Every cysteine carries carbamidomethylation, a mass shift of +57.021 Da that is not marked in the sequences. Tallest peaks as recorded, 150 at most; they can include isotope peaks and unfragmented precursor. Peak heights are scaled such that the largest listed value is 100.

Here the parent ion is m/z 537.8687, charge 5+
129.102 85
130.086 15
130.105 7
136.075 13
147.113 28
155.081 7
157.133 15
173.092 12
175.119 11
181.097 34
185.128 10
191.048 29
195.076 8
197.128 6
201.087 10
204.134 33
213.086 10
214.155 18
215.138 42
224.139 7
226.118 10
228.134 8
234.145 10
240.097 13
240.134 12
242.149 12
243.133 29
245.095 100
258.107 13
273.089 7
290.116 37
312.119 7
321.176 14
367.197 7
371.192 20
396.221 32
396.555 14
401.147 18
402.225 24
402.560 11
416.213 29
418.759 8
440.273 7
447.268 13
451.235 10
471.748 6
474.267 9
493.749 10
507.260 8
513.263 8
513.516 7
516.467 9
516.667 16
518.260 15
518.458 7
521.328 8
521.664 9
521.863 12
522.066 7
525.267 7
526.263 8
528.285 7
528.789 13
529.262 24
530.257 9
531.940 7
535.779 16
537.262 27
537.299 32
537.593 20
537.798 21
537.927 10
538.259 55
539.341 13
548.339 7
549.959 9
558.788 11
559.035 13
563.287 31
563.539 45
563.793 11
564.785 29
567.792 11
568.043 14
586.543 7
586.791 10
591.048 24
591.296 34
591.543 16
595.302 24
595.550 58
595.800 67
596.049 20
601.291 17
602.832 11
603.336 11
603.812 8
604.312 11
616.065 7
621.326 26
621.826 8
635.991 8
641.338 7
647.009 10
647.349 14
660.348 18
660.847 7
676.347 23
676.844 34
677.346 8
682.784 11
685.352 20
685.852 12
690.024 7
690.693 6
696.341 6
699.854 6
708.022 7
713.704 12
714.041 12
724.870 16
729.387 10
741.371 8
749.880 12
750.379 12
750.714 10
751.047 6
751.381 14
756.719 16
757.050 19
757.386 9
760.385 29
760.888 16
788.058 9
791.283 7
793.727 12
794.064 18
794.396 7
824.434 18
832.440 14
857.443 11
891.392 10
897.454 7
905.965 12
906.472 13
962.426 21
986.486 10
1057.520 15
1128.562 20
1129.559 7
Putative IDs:
1. (carb)-M(ox)VQEAEKYKAEDEKQRDKVSSK - 99%
Mods: carbamylation on the N-terminus and oxidation on M1
Theoretical neutral mass: 2684.3076 Da
Precursor mass error: -0.2 ppm
Backbone bonds with an ion: 17 of 21
Protein: Heat shock cognate 71 kDa protein (HSPA8, P11142)
Location: 518-539
Taxon: Homo sapiens
Neutral mass: 2684.307 Da
Order taken from the database: E13-K14, Q15-D17, K18-V19
Fragment matches: y1-H2O (129.102), b2 (290.116), y13^2+ (760.385), b1 (191.048), y1 (147.113), y10^3+ (402.225), y19^3+ isotope (757.050), y11^2+ (660.348), y14^2+ (824.434), b3-NH3 (401.147), y13^2+ isotope (760.888), y19^3+ (756.719), y12^2+ (724.870), y1-NH3 (130.086), y16^3+ isotope (647.349), y3 (321.176), y13-H2O^2+ (751.381), y15^2+ isotope (906.472), imm(Y) (136.075), y18^3+ (713.704), y18^3+ isotope (714.041), y15^2+ (905.965), y10^2+ (602.832), y10^2+ isotope (603.336), y15^3+ (604.312), y10^3+ isotope (402.560), y16^3+ (647.009), b2-CH4SO (226.118), y2 (234.145), y14^3+ (549.959), y19^3+ 2nd isotope (757.386), y8^2+ (474.267), y13^3+ (507.260), y17^3+ (690.024), y15-NH3^2+ (897.454), y5 (548.339), y11^2+ isotope (660.847), y1-H2O isotope (130.105), KQRD internal (528.285)

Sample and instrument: The sample comes from Homo sapiens. Conditions of this sample: clinical group: histologically normal; time: adult; material: natural killer cells; extract: basic reversed-phase peptide fractionation; method: basic reversed-phase fractionation, LTQ Orbitrap Elite; fraction: 15. Proteins were subjected to digestion with trypsin. The experiment used HCD for fragmentation.